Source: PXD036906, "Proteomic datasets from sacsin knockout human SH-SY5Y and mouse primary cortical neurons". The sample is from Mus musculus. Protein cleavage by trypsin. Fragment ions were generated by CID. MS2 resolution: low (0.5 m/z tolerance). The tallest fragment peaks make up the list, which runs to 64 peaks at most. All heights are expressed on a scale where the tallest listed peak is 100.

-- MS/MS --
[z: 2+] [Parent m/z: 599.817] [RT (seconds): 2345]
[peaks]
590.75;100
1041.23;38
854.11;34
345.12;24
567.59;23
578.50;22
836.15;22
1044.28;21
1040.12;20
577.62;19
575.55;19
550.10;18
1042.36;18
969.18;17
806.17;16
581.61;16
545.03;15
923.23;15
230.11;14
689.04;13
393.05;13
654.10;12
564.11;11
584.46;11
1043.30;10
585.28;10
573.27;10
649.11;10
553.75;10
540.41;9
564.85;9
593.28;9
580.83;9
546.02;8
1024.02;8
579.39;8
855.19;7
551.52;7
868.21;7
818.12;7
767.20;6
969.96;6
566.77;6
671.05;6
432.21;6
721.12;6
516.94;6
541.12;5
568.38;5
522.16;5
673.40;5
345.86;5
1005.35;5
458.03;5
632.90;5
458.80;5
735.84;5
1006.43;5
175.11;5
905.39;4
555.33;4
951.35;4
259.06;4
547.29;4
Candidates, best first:
  [TMT6plex]-DSLGSFSTR	firm, 99%
Formula: C48[13C]4H84N13[15N]O18; Source protein: 182 kDa tankyrase-1-binding protein (Tnks1bp1, P58871); Residues: 865-873; Protein's organism: Mus musculus; Observed mass: 1197.619 Da; Residues the ladder does not order: G4-S5, T8-R9
Interpreted peaks: parent-18^2 = 590.75, y8 = 854.11, b6 = 836.15, b3 = 545.03, b7 = 923.23, b5 = 689.04, y6 = 654.10, y8 isotope = 855.19, b6-18 = 818.12, y7 = 767.20, b5-18 = 671.05, y3-17 = 345.86